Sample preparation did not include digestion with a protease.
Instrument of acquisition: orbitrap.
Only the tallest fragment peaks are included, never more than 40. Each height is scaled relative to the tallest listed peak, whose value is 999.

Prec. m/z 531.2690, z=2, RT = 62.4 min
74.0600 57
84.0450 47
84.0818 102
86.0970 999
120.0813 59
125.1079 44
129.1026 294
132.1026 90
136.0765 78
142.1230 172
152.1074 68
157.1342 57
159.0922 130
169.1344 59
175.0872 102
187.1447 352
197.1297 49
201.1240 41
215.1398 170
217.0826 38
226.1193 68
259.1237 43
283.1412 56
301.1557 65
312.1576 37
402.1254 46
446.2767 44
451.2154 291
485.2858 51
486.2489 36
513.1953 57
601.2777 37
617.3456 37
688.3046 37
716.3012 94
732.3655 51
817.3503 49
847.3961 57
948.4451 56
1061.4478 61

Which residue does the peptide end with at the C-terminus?
Leucine or isoleucine [L/I].

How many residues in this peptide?
Number of residues: 9.

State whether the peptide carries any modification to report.
Negative.

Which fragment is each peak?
{"y1": 132.1026, "y3": 446.2767, "y5": 617.3456, "y6": 732.3655, "y7": 847.3961, "y8": 948.4451, "b2": 215.1398, "b2-H2O": 197.1297, "b3-H2O": 312.1576, "a2": 187.1447, "TD internal": 217.0826, "DDGN internal": 402.1254, "GNKW internal": 486.2489, "Imm-T": 74.0600, "Imm-K-NH3": 84.0818, "Imm-L/I": 86.0970, "Imm-W": 159.0922}

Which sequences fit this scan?
LTDDGNKWL (99%)

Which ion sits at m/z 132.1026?
It is y1 at m/z 132.1026: the last residue (L), charge 1+.

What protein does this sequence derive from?
26S proteasome non-ATPase regulatory subunit 2 (PSMD2, Q13200), residues 391 to 399.